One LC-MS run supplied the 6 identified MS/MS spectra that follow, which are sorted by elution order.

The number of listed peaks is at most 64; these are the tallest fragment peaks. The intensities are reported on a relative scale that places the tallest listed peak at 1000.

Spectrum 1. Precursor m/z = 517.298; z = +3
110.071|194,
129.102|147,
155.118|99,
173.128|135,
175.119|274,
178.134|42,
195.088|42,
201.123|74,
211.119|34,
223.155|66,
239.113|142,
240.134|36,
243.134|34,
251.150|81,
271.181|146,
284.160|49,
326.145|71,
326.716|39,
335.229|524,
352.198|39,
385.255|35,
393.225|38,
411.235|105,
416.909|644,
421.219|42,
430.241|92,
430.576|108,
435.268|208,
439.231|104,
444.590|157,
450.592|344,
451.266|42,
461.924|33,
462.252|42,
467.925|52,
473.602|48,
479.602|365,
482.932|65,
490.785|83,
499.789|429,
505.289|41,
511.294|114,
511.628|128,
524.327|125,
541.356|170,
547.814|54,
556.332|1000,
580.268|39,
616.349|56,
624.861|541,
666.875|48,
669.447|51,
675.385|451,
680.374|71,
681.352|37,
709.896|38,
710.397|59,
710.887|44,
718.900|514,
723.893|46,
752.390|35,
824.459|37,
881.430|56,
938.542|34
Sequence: LSTHLEAEKPLRR
Estimated confidence: near certain
Elemental formula: C67H116N22O20
Bond coverage: 10 of 12
Species: Homo sapiens
Annotation:
mz,ion
175.119,y1
541.356,y4
271.181,y4²⁺
669.447,y5
335.229,y5²⁺
435.268,y7²⁺
499.789,y8²⁺
556.332,y9²⁺
624.861,y10²⁺
416.909,y10³⁺
675.385,y11²⁺
450.592,y11³⁺
718.900,y12²⁺
479.602,y12³⁺
201.123,b2
439.231,b4
681.352,b6
752.390,b7
881.430,b8
524.327,y4-NH3
326.716,y5-NH3²⁺
490.785,y8-H2O²⁺
547.814,y9-NH3²⁺
616.349,y10-NH3²⁺
666.875,y11-NH3²⁺
709.896,y12-H2O²⁺
284.160,b3-H2O
421.219,b4-H2O
173.128,a2
411.235,a4
511.294,prec-H2O³⁺
211.119,internal TH-CO
223.155,internal HL-CO
239.113,internal TH
243.134,internal LE
251.150,internal HL
326.145,internal STH
352.198,internal THL
110.071,imm H
511.628,prec-H2O³⁺ 13C
710.397,y12-H2O²⁺ 13C

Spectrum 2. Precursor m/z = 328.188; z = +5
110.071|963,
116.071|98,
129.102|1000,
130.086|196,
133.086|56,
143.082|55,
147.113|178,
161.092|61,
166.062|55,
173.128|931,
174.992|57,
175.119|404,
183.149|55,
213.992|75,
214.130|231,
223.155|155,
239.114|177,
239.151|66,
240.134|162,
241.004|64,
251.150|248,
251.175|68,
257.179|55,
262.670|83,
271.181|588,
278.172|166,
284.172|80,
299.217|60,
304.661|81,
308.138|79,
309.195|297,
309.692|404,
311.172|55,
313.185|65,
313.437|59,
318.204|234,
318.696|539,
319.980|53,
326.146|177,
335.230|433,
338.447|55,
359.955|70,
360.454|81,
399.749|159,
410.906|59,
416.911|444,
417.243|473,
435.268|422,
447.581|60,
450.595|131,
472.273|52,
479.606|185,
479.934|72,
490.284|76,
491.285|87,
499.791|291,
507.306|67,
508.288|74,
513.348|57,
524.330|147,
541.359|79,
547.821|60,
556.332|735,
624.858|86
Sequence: SLSTHLEAEKPLRR
Estimated confidence: near certain
Elemental formula: C70H121N23O22
Bond coverage: 10 of 13
Species: Homo sapiens
Annotation:
mz,ion
175.119,y1
541.359,y4
271.181,y4²⁺
335.230,y5²⁺
399.749,y6²⁺
435.268,y7²⁺
499.791,y8²⁺
556.332,y9²⁺
624.858,y10²⁺
416.911,y10³⁺
450.595,y11³⁺
479.606,y12³⁺
524.330,y4-NH3
262.670,y4-NH3²⁺
491.285,y8-NH3²⁺
547.821,y9-NH3²⁺
311.172,b6-H2O²⁺
173.128,a2
223.155,internal HL-CO
239.114,internal TH
251.150,internal HL
308.138,internal STH-H2O
326.146,internal STH
110.071,imm H
417.243,y10³⁺ 13C

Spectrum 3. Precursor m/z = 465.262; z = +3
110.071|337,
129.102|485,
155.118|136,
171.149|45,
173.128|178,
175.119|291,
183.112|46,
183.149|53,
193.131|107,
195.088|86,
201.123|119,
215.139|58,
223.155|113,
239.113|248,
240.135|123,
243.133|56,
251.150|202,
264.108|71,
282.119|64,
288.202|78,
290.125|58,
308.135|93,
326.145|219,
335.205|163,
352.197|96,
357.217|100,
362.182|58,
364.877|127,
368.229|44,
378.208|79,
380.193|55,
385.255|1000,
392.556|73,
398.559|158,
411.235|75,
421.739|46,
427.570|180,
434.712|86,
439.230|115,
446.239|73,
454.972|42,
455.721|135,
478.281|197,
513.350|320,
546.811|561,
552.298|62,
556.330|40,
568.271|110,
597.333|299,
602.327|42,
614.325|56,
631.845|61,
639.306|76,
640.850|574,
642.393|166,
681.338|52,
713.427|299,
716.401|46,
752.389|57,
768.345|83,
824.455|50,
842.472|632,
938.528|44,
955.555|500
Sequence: LSTHLEAEKPLR
Estimated confidence: near certain
Elemental formula: C61H104N18O19
Bond coverage: 11 of 11
Species: Homo sapiens
Annotation:
mz,ion
175.119,y1
288.202,y2
385.255,y3
193.131,y3²⁺
513.350,y4
642.393,y5
713.427,y6
357.217,y6²⁺
842.472,y7
421.739,y7²⁺
955.555,y8
478.281,y8²⁺
546.811,y9²⁺
364.877,y9³⁺
597.333,y10²⁺
398.559,y10³⁺
640.850,y11²⁺
427.570,y11³⁺
201.123,b2
439.230,b4
752.389,b7
368.229,y3-NH3
824.455,y7-H2O
938.528,y8-NH3
631.845,y11-H2O²⁺
183.112,b2-H2O
173.128,a2
411.235,a4
215.139,internal LE-CO
223.155,internal HL-CO
239.113,internal TH
243.133,internal LE
251.150,internal HL
308.135,internal STH-H2O
326.145,internal STH
352.197,internal THL
362.182,internal HLE-H2O
380.193,internal HLE
110.071,imm H

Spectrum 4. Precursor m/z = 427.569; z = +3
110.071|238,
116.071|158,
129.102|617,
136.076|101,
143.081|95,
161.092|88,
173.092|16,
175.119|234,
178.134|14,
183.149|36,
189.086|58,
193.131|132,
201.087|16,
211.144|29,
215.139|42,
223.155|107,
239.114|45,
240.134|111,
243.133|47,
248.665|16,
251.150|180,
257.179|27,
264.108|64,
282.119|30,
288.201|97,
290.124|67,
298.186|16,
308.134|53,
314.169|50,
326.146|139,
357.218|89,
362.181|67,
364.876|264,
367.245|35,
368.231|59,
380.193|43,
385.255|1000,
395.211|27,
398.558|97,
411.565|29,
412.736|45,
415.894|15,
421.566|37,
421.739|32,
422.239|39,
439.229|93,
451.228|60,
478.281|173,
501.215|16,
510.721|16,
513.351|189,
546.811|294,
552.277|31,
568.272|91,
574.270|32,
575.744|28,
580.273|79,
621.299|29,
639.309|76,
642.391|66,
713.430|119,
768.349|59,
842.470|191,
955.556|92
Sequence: STHLEAEKPLR
Estimated confidence: near certain
Elemental formula: C55H93N17O18
Bond coverage: 10 of 10
Species: Homo sapiens
Annotation:
mz,ion
175.119,y1
288.201,y2
385.255,y3
193.131,y3²⁺
513.351,y4
257.179,y4²⁺
642.391,y5
713.430,y6
357.218,y6²⁺
842.470,y7
421.739,y7²⁺
955.556,y8
478.281,y8²⁺
546.811,y9²⁺
364.876,y9³⁺
398.558,y10³⁺
189.086,b2
326.146,b3
439.229,b4
568.272,b5
639.309,b6
768.349,b7
367.245,y3-H2O
368.231,y3-NH3
248.665,y4-NH3²⁺
412.736,y7-H2O²⁺
308.134,b3-H2O
621.299,b6-H2O
161.092,a2
421.566,prec-H2O³⁺
173.092,internal EA-CO
183.149,internal PL-CO
201.087,internal EA
211.144,internal PL
215.139,internal LE-CO
223.155,internal HL-CO
239.114,internal TH
243.133,internal LE
251.150,internal HL
314.169,internal LEA
362.181,internal HLE-H2O
380.193,internal HLE
451.228,internal HLEA
110.071,imm H

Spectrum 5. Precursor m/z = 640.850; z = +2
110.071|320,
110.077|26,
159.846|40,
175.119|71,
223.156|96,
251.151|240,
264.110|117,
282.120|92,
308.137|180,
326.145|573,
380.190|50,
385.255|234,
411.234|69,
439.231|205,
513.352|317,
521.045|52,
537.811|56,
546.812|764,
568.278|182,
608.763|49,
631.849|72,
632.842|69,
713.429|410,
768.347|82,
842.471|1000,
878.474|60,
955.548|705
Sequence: STHLEAEKPLR
Estimated confidence: near certain
Elemental formula: C55H93N17O18
Bond coverage: 7 of 10
Species: Homo sapiens
Annotation:
mz,ion
175.119,y1
385.255,y3
513.352,y4
713.429,y6
842.471,y7
955.548,y8
546.812,y9²⁺
326.145,b3
439.231,b4
568.278,b5
768.347,b7
537.811,y9-H2O²⁺
308.137,b3-H2O
411.234,a4
631.849,prec-H2O²⁺
223.156,internal HL-CO
251.151,internal HL
380.190,internal HLE
110.071,imm H

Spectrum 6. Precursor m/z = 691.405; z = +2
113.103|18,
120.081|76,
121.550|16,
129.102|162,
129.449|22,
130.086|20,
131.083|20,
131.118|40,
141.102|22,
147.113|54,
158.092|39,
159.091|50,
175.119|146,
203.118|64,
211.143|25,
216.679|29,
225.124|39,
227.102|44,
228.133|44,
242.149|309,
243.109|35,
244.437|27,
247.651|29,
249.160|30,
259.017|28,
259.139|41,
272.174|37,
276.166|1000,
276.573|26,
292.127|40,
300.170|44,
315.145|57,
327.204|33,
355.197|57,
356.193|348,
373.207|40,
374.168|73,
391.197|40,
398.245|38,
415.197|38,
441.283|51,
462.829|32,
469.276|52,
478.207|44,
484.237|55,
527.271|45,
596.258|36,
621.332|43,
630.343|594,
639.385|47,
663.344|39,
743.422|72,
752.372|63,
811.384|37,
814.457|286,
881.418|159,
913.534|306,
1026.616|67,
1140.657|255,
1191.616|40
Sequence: LQNLVAIPEKEK
Estimated confidence: near certain
Elemental formula: C62H108N16O19
Bond coverage: 7 of 11
Species: Homo sapiens
Annotation:
mz,ion
147.113,y1
630.343,y5
743.422,y6
814.457,y7
913.534,y8
1026.616,y9
1140.657,y10
242.149,b2
356.193,b3
469.276,b4
639.385,b6
129.102,y1-H2O
130.086,y1-NH3
225.124,b2-NH3
441.283,a4
211.143,internal IP
227.102,internal PE
228.133,internal NL
243.109,internal QN
327.204,internal NLV
355.197,internal PEK
484.237,internal PEKE

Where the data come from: Source species: Homo sapiens. Fragmentation was done with HCD.